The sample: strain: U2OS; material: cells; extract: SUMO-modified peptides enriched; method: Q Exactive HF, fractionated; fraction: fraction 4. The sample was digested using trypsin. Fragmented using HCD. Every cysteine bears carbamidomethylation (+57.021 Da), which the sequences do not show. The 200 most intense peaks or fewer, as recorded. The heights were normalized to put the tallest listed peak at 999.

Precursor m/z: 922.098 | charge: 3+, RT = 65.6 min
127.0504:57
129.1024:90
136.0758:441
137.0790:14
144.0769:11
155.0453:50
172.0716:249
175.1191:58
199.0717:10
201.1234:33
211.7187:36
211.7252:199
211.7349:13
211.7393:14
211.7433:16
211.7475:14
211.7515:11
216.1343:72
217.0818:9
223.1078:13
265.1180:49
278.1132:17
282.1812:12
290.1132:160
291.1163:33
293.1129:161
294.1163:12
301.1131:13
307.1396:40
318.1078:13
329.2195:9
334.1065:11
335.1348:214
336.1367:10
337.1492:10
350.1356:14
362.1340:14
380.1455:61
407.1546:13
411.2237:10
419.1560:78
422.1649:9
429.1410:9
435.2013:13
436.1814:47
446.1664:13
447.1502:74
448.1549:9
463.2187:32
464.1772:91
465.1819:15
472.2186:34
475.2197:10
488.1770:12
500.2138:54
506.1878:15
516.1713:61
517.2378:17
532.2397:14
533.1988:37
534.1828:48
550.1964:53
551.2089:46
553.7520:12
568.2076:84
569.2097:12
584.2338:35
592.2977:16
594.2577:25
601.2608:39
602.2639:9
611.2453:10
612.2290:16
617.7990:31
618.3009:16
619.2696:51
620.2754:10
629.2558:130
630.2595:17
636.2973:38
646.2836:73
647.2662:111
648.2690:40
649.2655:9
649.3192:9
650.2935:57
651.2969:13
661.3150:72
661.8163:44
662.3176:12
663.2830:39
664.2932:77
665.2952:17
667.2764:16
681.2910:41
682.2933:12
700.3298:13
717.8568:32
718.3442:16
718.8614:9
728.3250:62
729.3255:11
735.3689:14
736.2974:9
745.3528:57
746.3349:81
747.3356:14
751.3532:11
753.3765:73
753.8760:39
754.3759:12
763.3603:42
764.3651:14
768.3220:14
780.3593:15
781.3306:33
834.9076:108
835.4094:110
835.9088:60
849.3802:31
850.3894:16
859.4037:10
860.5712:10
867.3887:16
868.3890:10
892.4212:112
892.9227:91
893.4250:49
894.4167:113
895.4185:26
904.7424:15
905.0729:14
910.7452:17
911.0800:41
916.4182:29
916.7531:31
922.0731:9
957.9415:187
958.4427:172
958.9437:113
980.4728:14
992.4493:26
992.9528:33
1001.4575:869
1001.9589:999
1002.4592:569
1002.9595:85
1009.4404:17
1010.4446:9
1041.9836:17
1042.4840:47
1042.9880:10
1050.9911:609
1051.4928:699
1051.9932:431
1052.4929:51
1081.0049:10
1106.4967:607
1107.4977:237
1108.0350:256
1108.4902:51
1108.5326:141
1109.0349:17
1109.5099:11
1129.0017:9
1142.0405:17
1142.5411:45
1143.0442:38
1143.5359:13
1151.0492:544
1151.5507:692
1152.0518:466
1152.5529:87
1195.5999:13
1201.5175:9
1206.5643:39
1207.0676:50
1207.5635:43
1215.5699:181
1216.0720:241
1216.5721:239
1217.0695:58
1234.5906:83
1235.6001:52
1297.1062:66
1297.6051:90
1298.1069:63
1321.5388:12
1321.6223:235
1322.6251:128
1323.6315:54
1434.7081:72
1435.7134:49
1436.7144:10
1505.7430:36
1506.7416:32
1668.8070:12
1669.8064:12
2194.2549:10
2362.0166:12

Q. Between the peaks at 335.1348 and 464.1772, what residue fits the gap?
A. The distance between the peaks is 129.0424, which fits the residue mass of glutamate (E), 129.0426.

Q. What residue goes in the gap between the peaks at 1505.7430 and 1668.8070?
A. The peaks are 163.0640 apart, matching tyrosine (Y) with residue mass 163.0633.

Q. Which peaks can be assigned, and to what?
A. 175.1191: y1; 435.2013: y3; 650.2935: y5; 781.3306: y6; 894.4167: y7; 1009.4404: y8; 1106.4967: y9; 553.7520: y9^2+; 1234.5906: y10; 617.7990: y10^2+; 1321.6223: y11; 661.3150: y11^2+; 1434.7081: y12; 717.8568: y12^2+; 1505.7430: y13; 753.3765: y13^2+; 1668.8070: y14; 834.9076: y14^2+; 892.4212: y15^2+; 957.9415: y16^2+; 1001.4575: y17^2+; 1050.9911: y18^2+; 1151.0492: y20^2+; 1215.5699: y21^2+; 1297.1062: y22^2+; 172.0716: b2; 335.1348: b3; 464.1772: b4; 551.2089: b5; 664.2932: b6; 763.3603: b7; 992.4493: y17-H2O^2+; 1041.9836: y18-H2O^2+; 1042.4840: y18-NH3^2+; 1142.0405: y20-H2O^2+; 1142.5411: y20-NH3^2+; 1206.5643: y21-H2O^2+; 155.0453: b2-NH3; 318.1078: b3-NH3; 446.1664: b4-H2O; 447.1502: b4-NH3; 533.1988: b5-H2O; 534.1828: b5-NH3; 646.2836: b6-H2O; 647.2662: b6-NH3; 745.3528: b7-H2O; 746.3349: b7-NH3; 144.0769: a2; 307.1396: a3; 436.1814: a4; 636.2973: a6; 735.3689: a7; 916.4182: precursor-NH3^3+; 199.0717: int ES-H2O; 201.1234: int SL; 216.1343: int SK; 217.0818: int ES; 265.1180: int YE-CO; 278.1132: int NY; 293.1129: int YE; 329.2195: int ISK; 334.1065: int SMD; 350.1356: int DYA; 362.1340: int YES-H2O; 380.1455: int YES; 407.1546: int NYE; 463.2187: int DYAI; 136.0758: Y immonium; 137.0790: Y immonium iso1; 294.1163: int YE iso1; 336.1367: b3 iso1; 448.1549: b4-NH3 iso1; 465.1819: b4 iso1; 618.3009: y10^2+ iso1; 648.2690: b6-NH3 iso1; 651.2969: y5 iso1; 661.8163: y11^2+ iso1; 662.3176: y11^2+ iso2; 665.2952: b6 iso1; 747.3356: b7-NH3 iso1; 753.8760: y13^2+ iso1; 754.3759: y13^2+ iso2; 764.3651: b7 iso1; 835.4094: y14^2+ iso1; 835.9088: y14^2+ iso2; 892.9227: y15^2+ iso1; 893.4250: y15^2+ iso2; 895.4185: y7 iso1; 916.7531: precursor-NH3^3+ iso1; 958.4427: y16^2+ iso1; 958.9437: y16^2+ iso2; 992.9528: y17-H2O^2+ iso1; 1001.9589: y17^2+ iso1; 1002.4592: y17^2+ iso2; 1002.9595: y17^2+ iso3; 1010.4446: y8 iso1; 1042.9880: y18-NH3^2+ iso1; 1051.4928: y18^2+ iso1; 1051.9932: y18^2+ iso2; 1052.4929: y18^2+ iso3; 1107.4977: y9 iso1; 1143.0442: y20-NH3^2+ iso1; 1143.5359: y20-NH3^2+ iso2; 1151.5507: y20^2+ iso1; 1152.0518: y20^2+ iso2; 1152.5529: y20^2+ iso3; 1207.0676: y21-H2O^2+ iso1; 1207.5635: y21-H2O^2+ iso2; 1216.0720: y21^2+ iso1; 1216.5721: y21^2+ iso2; 1217.0695: y21^2+ iso3; 1235.6001: y10 iso1; 1297.6051: y22^2+ iso1; 1298.1069: y22^2+ iso2; 1322.6251: y11 iso1; 1323.6315: y11 iso2; 1435.7134: y12 iso1; 1436.7144: y12 iso2; 1506.7416: y13 iso1; 1669.8064: y14 iso1

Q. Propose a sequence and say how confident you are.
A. GNYESLVSMDYAISKPDLMSQMER, firm